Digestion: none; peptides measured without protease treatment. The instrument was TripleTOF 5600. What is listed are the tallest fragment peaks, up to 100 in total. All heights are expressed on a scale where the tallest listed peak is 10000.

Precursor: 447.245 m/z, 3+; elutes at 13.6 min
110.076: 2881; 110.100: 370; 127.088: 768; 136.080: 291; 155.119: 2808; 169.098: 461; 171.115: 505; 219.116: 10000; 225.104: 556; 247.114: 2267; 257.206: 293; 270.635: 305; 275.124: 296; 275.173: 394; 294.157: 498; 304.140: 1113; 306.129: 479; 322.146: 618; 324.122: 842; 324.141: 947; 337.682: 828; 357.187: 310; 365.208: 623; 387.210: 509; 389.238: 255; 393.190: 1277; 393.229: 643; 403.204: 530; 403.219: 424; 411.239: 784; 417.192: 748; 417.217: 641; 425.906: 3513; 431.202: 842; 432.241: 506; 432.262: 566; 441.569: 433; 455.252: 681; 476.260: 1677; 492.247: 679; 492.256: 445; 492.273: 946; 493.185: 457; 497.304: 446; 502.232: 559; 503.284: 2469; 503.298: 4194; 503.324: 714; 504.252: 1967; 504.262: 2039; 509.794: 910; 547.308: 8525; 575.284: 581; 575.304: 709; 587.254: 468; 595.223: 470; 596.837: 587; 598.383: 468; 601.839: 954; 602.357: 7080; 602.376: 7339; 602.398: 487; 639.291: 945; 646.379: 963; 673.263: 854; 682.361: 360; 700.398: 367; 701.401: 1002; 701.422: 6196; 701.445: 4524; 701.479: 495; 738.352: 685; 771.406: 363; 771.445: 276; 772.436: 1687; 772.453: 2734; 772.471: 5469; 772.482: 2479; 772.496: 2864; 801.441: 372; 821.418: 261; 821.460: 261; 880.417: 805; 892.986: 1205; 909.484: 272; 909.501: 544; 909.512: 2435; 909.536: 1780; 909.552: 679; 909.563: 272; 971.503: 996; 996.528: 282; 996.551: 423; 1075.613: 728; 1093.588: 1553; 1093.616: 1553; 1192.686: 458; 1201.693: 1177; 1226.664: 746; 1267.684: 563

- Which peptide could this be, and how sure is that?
  M(ox)VPSHAVVARTVG (prob. 99%)

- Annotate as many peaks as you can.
  432.262  y4
503.298  y5 +A
602.357  y6 +V
701.422  y7 +V
772.471  y8 +A
909.536  y9 +H
455.252  y9^2
996.551  y10 +S
1093.616  y11 +P
547.308  y11^2
365.208  y11^3
1192.686  y12 +V
596.837  y12^2
247.114  b2 +M(ox)V
431.202  b4 +PS
639.291  b6 +HA
738.352  b7 +V
1075.613  y11-H2O
504.262  b5-CH4SO
219.116  a2
403.204  a4
425.906  precursor-CH4SO^3
441.569  precursor-NH3^3
304.140  internal PSH-H2O
322.146  internal PSH
393.190  internal PSHA
492.256  internal PSHAV